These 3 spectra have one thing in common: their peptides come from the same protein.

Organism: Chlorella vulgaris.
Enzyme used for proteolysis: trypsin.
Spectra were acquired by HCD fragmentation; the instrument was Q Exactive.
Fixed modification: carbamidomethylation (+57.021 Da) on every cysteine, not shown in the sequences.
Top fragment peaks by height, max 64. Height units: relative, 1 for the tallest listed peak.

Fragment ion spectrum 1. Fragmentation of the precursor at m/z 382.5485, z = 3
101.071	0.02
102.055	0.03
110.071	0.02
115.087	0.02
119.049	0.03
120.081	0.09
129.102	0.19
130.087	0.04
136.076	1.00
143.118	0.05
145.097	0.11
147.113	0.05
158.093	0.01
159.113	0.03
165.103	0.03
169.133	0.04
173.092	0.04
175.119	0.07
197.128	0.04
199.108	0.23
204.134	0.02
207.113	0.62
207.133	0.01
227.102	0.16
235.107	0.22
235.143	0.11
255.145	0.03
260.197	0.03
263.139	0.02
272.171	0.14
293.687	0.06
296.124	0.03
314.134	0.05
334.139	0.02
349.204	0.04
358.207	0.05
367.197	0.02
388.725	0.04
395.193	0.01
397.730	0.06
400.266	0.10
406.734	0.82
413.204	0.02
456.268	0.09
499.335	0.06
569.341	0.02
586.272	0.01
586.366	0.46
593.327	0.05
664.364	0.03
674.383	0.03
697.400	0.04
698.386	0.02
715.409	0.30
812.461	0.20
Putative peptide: AYVPESVKPR [0.99]
Assigned peaks: 102.055 = E immonium; 136.076 = Y immonium; 158.093 = y1-17; 169.133 = internal VP-28; 175.119 = y1; 197.128 = internal VP; 199.108 = internal PE-28; 207.113 = a2; 227.102 = internal PE; 235.107 = b2; 235.143 = internal YV-28; 255.145 = y2-17; 263.139 = internal YV; 272.171 = y2; 293.687 = y5^2; 296.124 = internal PES-18; 314.134 = internal PES; 349.204 = y6-18^2; 358.207 = y6^2; 397.730 = y7-18^2; 400.266 = y3; 406.734 = y7^2; 413.204 = internal VPES; 456.268 = y8^2; 499.335 = y4; 569.341 = y5-17; 586.366 = y5; 697.400 = y6-18; 698.386 = y6-17; 715.409 = y6; 812.461 = y7

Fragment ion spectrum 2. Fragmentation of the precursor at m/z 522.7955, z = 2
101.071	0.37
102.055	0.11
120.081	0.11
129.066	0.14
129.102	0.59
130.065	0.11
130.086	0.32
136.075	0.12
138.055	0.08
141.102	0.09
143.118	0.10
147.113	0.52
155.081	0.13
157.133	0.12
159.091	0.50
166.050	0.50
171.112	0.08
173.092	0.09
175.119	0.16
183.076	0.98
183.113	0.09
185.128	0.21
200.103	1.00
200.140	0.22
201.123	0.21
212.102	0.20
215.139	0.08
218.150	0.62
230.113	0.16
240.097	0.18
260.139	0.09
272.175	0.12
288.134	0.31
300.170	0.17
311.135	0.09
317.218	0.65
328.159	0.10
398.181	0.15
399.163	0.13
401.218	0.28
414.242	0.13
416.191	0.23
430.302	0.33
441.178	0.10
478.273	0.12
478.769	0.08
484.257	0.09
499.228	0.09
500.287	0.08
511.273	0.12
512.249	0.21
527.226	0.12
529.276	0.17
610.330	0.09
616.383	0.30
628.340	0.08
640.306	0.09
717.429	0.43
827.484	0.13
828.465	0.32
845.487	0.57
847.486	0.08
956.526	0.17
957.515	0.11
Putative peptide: AQQTWIVAK [0.99]
Assigned peaks: 101.071 = Q immonium; 129.102 = y1-18; 130.086 = y1-17; 143.118 = internal VA-28; 147.113 = y1; 159.091 = W immonium; 171.112 = internal VA; 183.076 = b2-17; 200.103 = b2; 200.140 = y2-18; 201.123 = y2-17; 212.102 = internal QT-18; 218.150 = y2; 230.113 = internal QT; 260.139 = internal TW-28; 288.134 = internal TW; 300.170 = a3; 311.135 = b3-17; 317.218 = y3; 328.159 = b3; 398.181 = internal QTW-18; 401.218 = internal TWI; 414.242 = y7-18^2; 416.191 = internal QTW; 430.302 = y4; 478.273 = y8-18^2; 500.287 = internal TWIV; 529.276 = internal QTWI; 616.383 = y5; 717.429 = y6; 827.484 = y7-18; 828.465 = y7-17; 845.487 = y7; 956.526 = y8-17

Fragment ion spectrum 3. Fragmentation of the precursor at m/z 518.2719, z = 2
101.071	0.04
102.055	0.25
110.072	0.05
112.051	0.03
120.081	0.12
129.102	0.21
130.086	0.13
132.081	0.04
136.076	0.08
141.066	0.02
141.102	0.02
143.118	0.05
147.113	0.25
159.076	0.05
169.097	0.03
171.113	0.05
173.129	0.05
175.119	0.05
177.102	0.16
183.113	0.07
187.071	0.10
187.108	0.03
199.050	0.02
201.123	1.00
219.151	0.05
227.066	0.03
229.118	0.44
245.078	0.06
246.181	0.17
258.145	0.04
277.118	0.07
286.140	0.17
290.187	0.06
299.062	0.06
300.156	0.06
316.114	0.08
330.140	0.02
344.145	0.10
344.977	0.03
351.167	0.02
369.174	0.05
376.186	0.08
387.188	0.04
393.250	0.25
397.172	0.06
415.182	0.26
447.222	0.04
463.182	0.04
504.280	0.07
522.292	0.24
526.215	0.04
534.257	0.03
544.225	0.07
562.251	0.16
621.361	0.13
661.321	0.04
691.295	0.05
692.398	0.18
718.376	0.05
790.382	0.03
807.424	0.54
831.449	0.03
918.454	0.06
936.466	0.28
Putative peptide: VEDAVEFVK [0.99]
Assigned peaks: 102.055 = E immonium; 120.081 = F immonium; 129.102 = y1-18; 130.086 = y1-17; 143.118 = internal AV-28; 147.113 = y1; 159.076 = internal DA-28; 171.113 = internal AV; 187.071 = internal DA; 201.123 = a2; 227.066 = internal ED-18; 229.118 = b2; 245.078 = internal ED; 246.181 = y2; 277.118 = internal EF; 286.140 = internal DAV; 300.156 = internal AVE; 316.114 = internal EDA; 344.145 = b3; 376.186 = internal VEF; 387.188 = a4; 393.250 = y3; 397.172 = b4-18; 415.182 = b4; 447.222 = internal AVEF; 504.280 = y4-18; 522.292 = y4; 621.361 = y5; 692.398 = y6; 807.424 = y7; 918.454 = y8-18; 936.466 = y8

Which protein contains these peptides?
Uncharacterized protein (D9Q98_001600, A0A9D4TUM8).

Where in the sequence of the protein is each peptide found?
AYVPESVKPR (35-44), VEDAVEFVK (125-133), AQQTWIVAK (228-236).

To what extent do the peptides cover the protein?
They account for 28 of the protein's 273 residues (10%).